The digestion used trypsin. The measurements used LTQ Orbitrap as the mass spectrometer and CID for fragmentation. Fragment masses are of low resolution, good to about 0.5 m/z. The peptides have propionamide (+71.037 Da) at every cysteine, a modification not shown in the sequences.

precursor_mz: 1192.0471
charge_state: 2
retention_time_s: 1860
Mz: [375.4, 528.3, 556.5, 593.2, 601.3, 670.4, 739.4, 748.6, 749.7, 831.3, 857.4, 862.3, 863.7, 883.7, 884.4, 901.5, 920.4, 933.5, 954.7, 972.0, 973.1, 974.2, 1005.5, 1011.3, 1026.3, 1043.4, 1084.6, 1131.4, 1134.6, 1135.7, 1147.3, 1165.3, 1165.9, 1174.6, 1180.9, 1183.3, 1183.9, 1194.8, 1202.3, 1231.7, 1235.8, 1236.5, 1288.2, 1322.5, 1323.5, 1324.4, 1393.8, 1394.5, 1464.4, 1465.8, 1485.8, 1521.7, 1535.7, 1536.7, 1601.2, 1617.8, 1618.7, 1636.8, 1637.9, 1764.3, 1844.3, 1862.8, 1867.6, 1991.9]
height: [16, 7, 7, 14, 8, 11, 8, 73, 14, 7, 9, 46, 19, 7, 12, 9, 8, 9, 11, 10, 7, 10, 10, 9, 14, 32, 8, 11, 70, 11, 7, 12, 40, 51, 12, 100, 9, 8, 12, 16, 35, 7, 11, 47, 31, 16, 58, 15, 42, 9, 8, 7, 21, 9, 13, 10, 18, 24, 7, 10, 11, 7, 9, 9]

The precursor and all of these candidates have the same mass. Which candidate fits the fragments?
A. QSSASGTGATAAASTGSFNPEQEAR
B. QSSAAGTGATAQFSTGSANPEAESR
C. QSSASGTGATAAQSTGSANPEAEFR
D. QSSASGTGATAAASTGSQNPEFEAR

Choice D, QSSASGTGATAAASTGSQNPEFEAR. A count of matched b and y ions gives 11 for A, 3 for B, 10 for C and 14 for D.

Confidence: high
Annotated peaks: y3 375.4; b7-H2O 601.3; y6 748.6; y6 iso1 749.7; b10-NH3 831.3; y7 862.3; b11-H2O 901.5; y19(2+) 933.5; y21(2+) 1005.5; y23(2+) 1084.6; b14-NH3 1131.4; y10 1134.6; y10 iso1 1135.7; parent-H2O(2+) 1183.3; parent-NH3(2+) 1183.9; b15-H2O 1231.7; y11 1235.8; y12 1322.5; y12 iso1 1323.5; y13 1393.8; y14 1464.4; b18 1521.7; y15 1535.7; y15 iso1 1536.7; b19-H2O 1617.8; b19-NH3 or y16-H2O 1618.7; y16 1636.8; y16 iso1 1637.9; b22-NH3 or y21-H2O 1991.9